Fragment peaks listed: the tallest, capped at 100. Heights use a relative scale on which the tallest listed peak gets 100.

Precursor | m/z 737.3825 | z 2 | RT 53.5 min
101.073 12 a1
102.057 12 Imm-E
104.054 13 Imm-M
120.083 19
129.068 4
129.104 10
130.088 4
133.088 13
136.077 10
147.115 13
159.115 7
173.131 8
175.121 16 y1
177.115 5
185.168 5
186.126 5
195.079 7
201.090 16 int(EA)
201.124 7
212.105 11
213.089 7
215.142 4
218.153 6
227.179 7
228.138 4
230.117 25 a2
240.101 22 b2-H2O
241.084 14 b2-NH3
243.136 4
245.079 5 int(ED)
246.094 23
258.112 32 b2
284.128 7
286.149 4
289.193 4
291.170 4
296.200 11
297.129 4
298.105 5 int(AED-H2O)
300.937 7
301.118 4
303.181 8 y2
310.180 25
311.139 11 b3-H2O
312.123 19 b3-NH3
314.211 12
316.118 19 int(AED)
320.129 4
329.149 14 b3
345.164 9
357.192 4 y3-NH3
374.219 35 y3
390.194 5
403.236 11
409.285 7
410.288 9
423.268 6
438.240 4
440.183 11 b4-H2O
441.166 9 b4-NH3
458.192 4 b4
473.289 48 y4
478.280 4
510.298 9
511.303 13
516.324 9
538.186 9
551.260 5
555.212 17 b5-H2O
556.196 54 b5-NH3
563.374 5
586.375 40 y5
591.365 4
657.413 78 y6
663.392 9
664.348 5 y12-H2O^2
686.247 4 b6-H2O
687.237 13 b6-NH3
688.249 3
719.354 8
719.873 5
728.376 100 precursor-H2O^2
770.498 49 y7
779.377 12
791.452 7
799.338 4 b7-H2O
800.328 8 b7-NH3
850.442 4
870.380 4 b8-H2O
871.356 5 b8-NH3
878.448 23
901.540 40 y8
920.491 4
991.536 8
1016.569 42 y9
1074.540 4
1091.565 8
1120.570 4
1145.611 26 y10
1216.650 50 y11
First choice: QEAEDMLAIVAQR
Confidence: firm, 99%
Modifications: none
Formula: C61H104N18O22S
Backbone bonds with an ion: 11 of 12
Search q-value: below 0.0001
Probable co-eluting peptide: LGEHNIDVLEGNEQFINAAK, 3+, precursor 737.72. Ions: y1 147.115, y2 218.153, y3 289.193, y4 403.236, y5 516.324, b5 551.260, y6 663.392, b7 779.377, y7 791.452, b8 878.448, y8 920.491, b9 991.536, y10 1091.565, b10 1120.570

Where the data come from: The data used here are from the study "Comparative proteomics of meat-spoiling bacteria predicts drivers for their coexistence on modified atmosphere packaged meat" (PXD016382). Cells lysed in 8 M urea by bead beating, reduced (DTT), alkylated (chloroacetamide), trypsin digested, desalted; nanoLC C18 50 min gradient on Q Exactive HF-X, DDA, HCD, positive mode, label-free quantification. Proteins were cut into peptides with trypsin. Instrument = Q Exactive HF-X; fragmentation = HCD.